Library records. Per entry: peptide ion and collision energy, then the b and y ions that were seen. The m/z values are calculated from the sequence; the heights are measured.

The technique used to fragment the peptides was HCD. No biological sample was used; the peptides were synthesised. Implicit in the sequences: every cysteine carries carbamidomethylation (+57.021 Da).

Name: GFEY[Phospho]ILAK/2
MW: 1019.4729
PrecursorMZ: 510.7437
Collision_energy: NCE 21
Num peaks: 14
147.113 9 y_1
205.097 47 b_2
218.150 16 y_2
331.234 6 y_3
334.140 6 b_3
408.699 16 y_6^2
444.318 6 y_4
482.233 22 y_7^2
577.169 7 b_4
687.348 37 y_5
690.253 6 b_5
803.338 8 b_6
816.390 100 y_6
874.375 5 b_7

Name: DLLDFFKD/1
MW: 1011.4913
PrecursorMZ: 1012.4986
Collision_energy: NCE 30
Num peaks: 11
229.118 83 b_2
262.140 58 y_2
342.202 36 b_3
409.208 41 y_3
457.229 100 b_4
556.277 34 y_4
604.298 35 b_5
671.304 21 y_5
751.366 9 b_6
784.388 12 y_6
897.472 9 y_7

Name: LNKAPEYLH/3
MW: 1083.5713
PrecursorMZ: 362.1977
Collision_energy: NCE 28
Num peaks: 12
156.077 100 y_1
228.134 11 b_2
269.161 35 y_2
329.663 23 y_5^2
427.266 11 b_4
429.229 18 y_7^2
432.224 29 y_3
486.251 18 y_8^2
561.267 12 y_4
658.320 85 y_5
729.357 44 y_6
816.425 5 b_7

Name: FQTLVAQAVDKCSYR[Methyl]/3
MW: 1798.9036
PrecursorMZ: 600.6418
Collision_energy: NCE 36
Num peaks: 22
189.135 40 y_1
276.134 72 b_2
352.198 3 y_2
364.181 4 y_5^2
377.182 15 b_3
421.695 9 y_6^2
439.230 21 y_3
471.229 9 y_7^2
506.748 31 y_8^2
570.777 16 y_9^2
599.261 48 y_4
606.296 80 y_10^2
655.830 49 y_11^2
712.372 21 y_12^2
727.356 85 y_5
762.896 28 y_13^2
842.383 96 y_6
941.451 73 y_7
1012.488 100 y_8
1140.547 40 y_9
1211.584 69 y_10
1310.652 18 y_11

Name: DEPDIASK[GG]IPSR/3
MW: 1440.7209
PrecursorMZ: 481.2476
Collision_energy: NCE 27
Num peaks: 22
175.119 5 y_1
180.106 5 y_3^2
236.648 1 y_4^2
245.077 36 b_2
262.151 3 y_2
357.716 2 y_5^2
359.204 82 y_3
401.233 5 y_6^2
436.751 4 y_7^2
457.157 1 b_4
472.288 21 y_4
493.293 6 y_8^2
550.807 3 y_9^2
570.241 2 b_5
599.333 100 y_10^2
641.278 3 b_6
714.426 8 y_5
801.458 25 y_6
872.495 28 y_7
970.448 2 b_8
985.579 10 y_8
1100.606 6 y_9

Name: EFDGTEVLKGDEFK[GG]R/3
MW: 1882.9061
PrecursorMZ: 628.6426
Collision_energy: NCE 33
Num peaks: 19
175.119 10 y_1
277.118 5 b_2
392.145 4 b_3
417.257 6 y_2
497.259 38 y_7^2
553.801 21 y_8^2
564.325 15 y_3
603.336 22 y_9^2
667.857 28 y_10^2
693.368 18 y_4
718.381 19 y_11^2
746.891 40 y_12^2
804.405 61 y_13^2
808.395 13 y_5
865.416 100 y_6
877.939 6 y_14^2
993.511 44 y_7
1106.595 27 y_8
1205.664 7 y_9

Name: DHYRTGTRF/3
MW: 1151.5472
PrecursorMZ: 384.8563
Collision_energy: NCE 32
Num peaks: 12
166.086 4 y_1
253.093 31 b_2
286.632 3 b_4^2
322.187 1 y_2
369.206 9 y_6^2
416.156 2 b_3
423.235 4 y_3
450.738 100 y_7^2
480.257 12 y_4
494.241 1 b_8^2
519.267 8 y_8^2
581.304 13 y_5

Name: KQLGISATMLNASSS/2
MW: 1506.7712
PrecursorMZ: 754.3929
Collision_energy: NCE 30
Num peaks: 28
106.050 9 y_1
193.082 67 y_2
257.161 10 b_2
280.114 27 y_3
351.151 13 y_4
370.245 27 b_3
400.237 9 b_8^2
427.266 10 b_4
465.194 14 y_5
465.758 16 b_9^2
522.299 24 b_10^2
540.350 87 b_5
578.278 10 y_6
579.321 27 b_11^2
614.840 96 b_12^2
627.382 20 b_6
658.356 8 b_13^2
698.420 32 b_7
701.872 2 b_14^2
709.319 4 y_7
799.467 46 b_8
810.366 3 y_8
930.508 100 b_9
968.435 2 y_10
1043.592 66 b_10
1157.635 29 b_11
1228.672 26 b_12
1315.704 9 b_13